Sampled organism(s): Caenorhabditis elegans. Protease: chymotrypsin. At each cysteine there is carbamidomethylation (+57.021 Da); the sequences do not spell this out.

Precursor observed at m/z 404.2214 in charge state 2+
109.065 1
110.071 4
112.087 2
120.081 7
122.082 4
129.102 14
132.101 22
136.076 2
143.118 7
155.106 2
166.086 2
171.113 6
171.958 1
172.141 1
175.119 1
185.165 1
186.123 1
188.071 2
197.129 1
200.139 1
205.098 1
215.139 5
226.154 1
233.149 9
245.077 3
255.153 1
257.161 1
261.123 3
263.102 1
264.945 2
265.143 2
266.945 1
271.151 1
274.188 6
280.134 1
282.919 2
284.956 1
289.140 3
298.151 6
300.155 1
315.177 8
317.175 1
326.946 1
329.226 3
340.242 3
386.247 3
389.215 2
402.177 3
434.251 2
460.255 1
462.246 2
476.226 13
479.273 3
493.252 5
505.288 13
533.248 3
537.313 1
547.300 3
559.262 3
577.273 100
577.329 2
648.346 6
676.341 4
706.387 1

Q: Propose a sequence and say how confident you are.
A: TGRFDVI
Est. probability: 98%

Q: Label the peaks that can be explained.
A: 112.087: immonium R-NH3, 120.081: immonium F, 132.101: y1+, 263.102: int(FD), 280.134: b5-H2O++, 289.140: b5++, 298.151: b3-NH3+, 315.177: b3+, 434.251: a4+, 462.246: b4+, 476.226: int(GRFD), 559.262: b5-H2O+, 577.273: b5+, 648.346: a6+, 676.341: b6+, 706.387: y6+

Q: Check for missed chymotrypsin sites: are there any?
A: 1, after F4.

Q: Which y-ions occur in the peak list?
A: y1 and y6.

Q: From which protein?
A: Alanine--glyoxylate aminotransferase 2, mitochondrial (CELE_T09B4.8, O02158), residues 122 to 128.